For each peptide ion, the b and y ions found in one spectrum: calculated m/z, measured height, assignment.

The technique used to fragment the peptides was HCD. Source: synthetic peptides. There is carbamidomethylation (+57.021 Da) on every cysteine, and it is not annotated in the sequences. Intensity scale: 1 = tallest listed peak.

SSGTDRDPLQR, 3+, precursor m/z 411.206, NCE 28
175.071(0.11) b2
175.119(0.05) y1
257.161(0.02) y4++
303.178(0.03) y2
392.725(0.05) y6++
416.262(0.01) y3
450.238(0.05) y7++
500.762(0.12) y8++
513.314(0.20) y4
529.273(1.00) y9++
572.789(0.43) y10++
628.341(0.01) y5
719.295(0.01) b7

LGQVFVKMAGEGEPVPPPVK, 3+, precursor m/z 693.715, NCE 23
147.113(0.04) y1
171.113(0.04) b2
269.173(0.05) y5++
299.171(0.28) b3
343.234(0.01) y3
367.234(0.79) y7++
398.240(0.16) b4
440.287(0.04) y4
537.340(0.79) y5
545.308(0.08) b5
553.298(0.01) y11++
580.810(0.06) b11++
609.321(0.06) b12++
636.408(0.04) y6
644.377(0.12) b6
673.842(0.38) b13++
718.384(0.09) y14++
722.369(0.07) b14++
733.461(1.00) y7
767.919(0.13) y15++
771.903(0.08) b15++
841.453(0.37) y16++
890.987(0.24) y17++
903.512(0.05) b8
919.525(0.09) y9
955.016(0.02) y18++
974.549(0.08) b9
983.527(0.10) y19++
1031.571(0.02) b10
1105.589(0.05) y11
1160.613(0.06) b11
1217.635(0.04) b12
1346.677(0.24) b13

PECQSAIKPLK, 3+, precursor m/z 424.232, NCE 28
147.113(0.76) y1
227.103(0.39) b2
260.197(0.08) y2
335.237(0.13) y6++
357.250(1.00) y3
378.753(0.08) y7++
387.133(0.20) b3
485.345(0.49) y4
506.250(0.25) b9++
515.192(0.32) b4
522.797(0.68) y9++
562.792(0.27) b10++
587.318(0.67) y10++
598.429(0.54) y5
602.224(0.27) b5
669.466(0.25) y6
756.498(0.31) y7
786.345(0.25) b7
884.556(0.09) y8

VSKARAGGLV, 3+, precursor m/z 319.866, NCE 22
118.086(0.86) y1
187.108(0.18) b2
231.170(0.01) y2
271.674(0.01) b5++
307.193(0.01) b6++
335.703(0.01) b7++
364.214(0.40) b8++
386.240(0.01) b4
386.245(0.01) y8++
420.756(1.00) b9++
429.761(0.08) y9++
613.378(0.01) b6
643.389(0.01) y7
670.399(0.01) b7
727.421(0.21) b8

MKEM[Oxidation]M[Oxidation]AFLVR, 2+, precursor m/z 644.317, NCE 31
175.119(0.66) y1
260.143(0.75) b2
274.187(0.26) y2
387.271(0.38) y3
389.185(0.54) b3
534.340(0.39) y4
536.221(0.05) b4
578.796(1.00) y9++
605.377(0.56) y5
752.412(0.36) y6
899.448(0.38) y7
1028.490(0.89) y8
1113.514(0.05) b9
1156.585(0.05) y9

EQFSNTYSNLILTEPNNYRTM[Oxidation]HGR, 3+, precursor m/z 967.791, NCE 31
175.119(0.24) y1
258.108(1.00) b2
369.199(0.07) y3
405.177(0.13) b3
631.296(0.67) y10++
695.818(0.16) y11++
746.341(0.39) y12++
802.884(0.77) y13++
859.426(0.55) y14++
915.968(0.28) y15++
972.989(0.21) y16++
1016.505(0.69) y17++
1098.037(0.47) y18++
1148.561(0.26) y19++
1205.582(0.20) y20++
1249.098(0.27) y21++
1261.585(0.07) y10
1322.632(0.28) y22++